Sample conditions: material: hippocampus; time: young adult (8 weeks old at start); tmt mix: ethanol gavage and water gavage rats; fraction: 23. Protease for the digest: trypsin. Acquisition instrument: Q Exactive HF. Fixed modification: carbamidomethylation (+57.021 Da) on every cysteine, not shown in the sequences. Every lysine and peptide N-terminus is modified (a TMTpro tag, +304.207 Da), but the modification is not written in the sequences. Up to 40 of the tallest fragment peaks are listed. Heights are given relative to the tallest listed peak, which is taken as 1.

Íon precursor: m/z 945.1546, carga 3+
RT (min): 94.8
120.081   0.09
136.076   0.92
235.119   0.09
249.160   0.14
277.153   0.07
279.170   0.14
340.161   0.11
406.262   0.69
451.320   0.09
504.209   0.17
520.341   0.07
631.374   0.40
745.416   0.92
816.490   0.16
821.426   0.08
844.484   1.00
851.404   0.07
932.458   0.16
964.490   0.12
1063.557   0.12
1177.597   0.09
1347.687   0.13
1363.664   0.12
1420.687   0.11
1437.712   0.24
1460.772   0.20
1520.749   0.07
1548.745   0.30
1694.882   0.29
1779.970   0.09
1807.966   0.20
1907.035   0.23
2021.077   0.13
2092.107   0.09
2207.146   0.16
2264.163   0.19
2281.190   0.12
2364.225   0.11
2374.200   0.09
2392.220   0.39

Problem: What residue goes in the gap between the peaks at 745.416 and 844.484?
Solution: gap=99.068; residue=valine (V); residue mass=99.068

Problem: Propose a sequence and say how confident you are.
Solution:
- TPQNVPYQDLPHLVNADGQYLF [99%]

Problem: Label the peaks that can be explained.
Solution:
imm(F) 120.081
imm(Y) 136.076
internal PH 235.119
internal YL-CO 249.160
internal YL 277.153
y(2) 279.170
internal PQN 340.161
b(1) 406.262
internal PYQD 504.209
b(3) 631.374
b(4) 745.416
a(5) 816.490
b(5) 844.484
b(9) 1347.687
b(10) 1460.772
b(12) 1694.882
a(13) 1779.970
b(13) 1807.966
b(14) 1907.035
b(15) 2021.077
b(16) 2092.107
b(17) 2207.146
b(18) 2264.163
a(19) 2364.225
b(19)-H2O 2374.200
b(19) 2392.220

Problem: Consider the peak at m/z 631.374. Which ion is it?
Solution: The peak at m/z 631.374 is the ion b(3), which here means the first 3 residues (TPQ), charge 1+.

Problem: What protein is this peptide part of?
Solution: Monoglyceride lipase (Mgll, Q8R431), residues 10 to 31.

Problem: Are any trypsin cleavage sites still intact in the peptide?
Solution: Zero missed sites.

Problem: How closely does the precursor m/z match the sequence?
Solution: Compared with the calculated m/z (945.1542), the error amounts to +0.4 ppm.